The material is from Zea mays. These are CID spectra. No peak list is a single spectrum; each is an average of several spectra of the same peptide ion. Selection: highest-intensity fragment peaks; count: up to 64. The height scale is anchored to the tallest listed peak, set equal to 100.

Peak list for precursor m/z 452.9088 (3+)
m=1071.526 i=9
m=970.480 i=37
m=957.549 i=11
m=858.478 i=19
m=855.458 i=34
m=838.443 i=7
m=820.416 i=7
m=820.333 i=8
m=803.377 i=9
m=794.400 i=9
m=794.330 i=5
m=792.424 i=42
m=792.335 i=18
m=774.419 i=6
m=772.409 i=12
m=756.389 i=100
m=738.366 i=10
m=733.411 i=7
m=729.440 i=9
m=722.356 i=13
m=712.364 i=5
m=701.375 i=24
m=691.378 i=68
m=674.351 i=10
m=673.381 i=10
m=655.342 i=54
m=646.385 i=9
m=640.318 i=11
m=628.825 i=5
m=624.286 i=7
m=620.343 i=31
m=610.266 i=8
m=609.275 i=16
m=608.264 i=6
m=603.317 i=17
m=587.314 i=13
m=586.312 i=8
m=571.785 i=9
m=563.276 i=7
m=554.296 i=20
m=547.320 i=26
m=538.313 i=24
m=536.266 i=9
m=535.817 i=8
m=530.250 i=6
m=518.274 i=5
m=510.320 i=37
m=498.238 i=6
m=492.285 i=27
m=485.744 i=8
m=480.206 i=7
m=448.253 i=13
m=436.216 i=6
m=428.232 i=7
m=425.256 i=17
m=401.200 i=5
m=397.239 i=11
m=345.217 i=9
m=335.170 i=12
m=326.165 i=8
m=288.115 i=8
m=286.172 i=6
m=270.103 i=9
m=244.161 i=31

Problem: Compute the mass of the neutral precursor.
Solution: It is 1355.705 Da, since (m/z − 1.00728) × 3 gives that value.

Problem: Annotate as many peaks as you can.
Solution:
y3 +HLR 425.256
y4 +E 554.296
y5 +T 655.342
y6 +T 756.389
y7 +V 855.458
y7(2+) 428.232
y8 +D 970.480
y8(2+) 485.744
y9 +T 1071.526
y9(2+) 536.266
y10(2+) +A 571.785
b3 +TLA 286.172
y10-NH3(2+) 563.276
internal-ATD-H2O 270.103
internal-ATD 288.115
internal-LATD 401.200

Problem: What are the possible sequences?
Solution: TLATDVTTEHLR (prob. 99%)

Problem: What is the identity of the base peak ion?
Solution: Peak m/z 756.389 -> y6: the last 6 residues (TTEHLR), charge 1+.

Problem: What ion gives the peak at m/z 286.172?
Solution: The peak at m/z 286.172 is b3: the first 3 residues (TLA), charge 1+.

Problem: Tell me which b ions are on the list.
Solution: b3.

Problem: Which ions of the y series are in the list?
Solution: y3, y4, y5, y6, y7, y8, y9 and y10.